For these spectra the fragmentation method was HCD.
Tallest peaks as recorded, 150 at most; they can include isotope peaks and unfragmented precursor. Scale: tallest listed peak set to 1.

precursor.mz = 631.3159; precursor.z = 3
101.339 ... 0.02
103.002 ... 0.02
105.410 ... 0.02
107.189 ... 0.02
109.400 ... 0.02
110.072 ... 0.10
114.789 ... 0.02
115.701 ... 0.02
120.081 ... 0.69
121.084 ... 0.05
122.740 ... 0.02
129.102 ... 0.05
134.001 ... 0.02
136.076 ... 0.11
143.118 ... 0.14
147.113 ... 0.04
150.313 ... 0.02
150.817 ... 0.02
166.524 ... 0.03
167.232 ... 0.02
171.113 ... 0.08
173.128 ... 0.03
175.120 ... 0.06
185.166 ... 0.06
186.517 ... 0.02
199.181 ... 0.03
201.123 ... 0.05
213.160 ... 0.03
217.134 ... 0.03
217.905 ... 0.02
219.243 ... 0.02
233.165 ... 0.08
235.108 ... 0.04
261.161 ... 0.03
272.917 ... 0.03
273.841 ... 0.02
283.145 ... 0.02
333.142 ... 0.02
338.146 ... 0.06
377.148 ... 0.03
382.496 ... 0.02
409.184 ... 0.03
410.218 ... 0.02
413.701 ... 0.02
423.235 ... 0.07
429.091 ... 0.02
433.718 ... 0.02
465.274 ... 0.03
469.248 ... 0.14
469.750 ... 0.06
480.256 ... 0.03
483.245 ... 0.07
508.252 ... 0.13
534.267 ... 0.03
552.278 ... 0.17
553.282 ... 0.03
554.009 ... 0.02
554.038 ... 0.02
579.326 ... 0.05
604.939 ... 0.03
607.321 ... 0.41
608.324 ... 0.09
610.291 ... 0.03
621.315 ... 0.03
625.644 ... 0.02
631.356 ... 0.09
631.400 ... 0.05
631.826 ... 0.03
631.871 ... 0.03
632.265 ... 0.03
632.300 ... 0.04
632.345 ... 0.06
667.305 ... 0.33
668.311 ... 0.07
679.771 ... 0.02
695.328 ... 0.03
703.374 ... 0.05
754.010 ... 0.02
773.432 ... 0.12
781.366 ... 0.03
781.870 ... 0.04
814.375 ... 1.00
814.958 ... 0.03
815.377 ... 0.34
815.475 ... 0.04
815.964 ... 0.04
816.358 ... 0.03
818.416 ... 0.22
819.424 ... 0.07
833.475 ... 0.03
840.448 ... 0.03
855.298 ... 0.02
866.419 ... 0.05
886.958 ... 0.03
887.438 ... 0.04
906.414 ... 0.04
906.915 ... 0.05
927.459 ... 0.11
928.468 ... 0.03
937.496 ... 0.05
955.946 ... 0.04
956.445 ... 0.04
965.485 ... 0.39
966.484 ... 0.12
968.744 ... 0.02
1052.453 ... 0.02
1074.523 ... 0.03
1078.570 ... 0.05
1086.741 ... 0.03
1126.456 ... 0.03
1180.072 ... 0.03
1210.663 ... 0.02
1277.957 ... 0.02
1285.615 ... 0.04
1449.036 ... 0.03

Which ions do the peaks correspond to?
423.235 -> y3 +FRT; 552.278 -> y4 +E; 667.305 -> y5 +D; 814.375 -> y6 +F; 927.459 -> y7 +I; 1074.523 -> y8 +F; 1285.615 -> y10 +PN; 171.113 -> b2 +VA; 508.252 -> b5 +EAH; 607.321 -> b6 +V; 818.416 -> b8 +PN; 965.485 -> b9 +F; 483.245 -> b9^2; 1078.570 -> b10 +I; 534.267 -> y4-H2O; 143.118 -> a2; 480.256 -> a5; 579.326 -> a6; 937.496 -> a9; 625.644 -> p-NH3^3; 233.165 -> int(FI-CO); 261.161 -> int(FI); 338.146 -> int(EAH); 409.184 -> int(AEAH); 110.072 -> imm(H); 120.081 -> imm(F); 121.084 -> imm(F) isotope; 553.282 -> y4 isotope; 608.324 -> b6 isotope; 668.311 -> y5 isotope; 815.377 -> y6 isotope; 819.424 -> b8 isotope; 928.468 -> y7 isotope; 966.484 -> b9 isotope

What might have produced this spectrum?
VAEAHVPNFIFDEFRT (0.99)

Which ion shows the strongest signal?
Peak m/z 814.375 -> y6: the last 6 residues (FDEFRT), charge 1+.

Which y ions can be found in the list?
y3, y4, y5, y6, y7, y8 and y10.

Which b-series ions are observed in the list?
b2, b5, b6, b8, b9 and b10.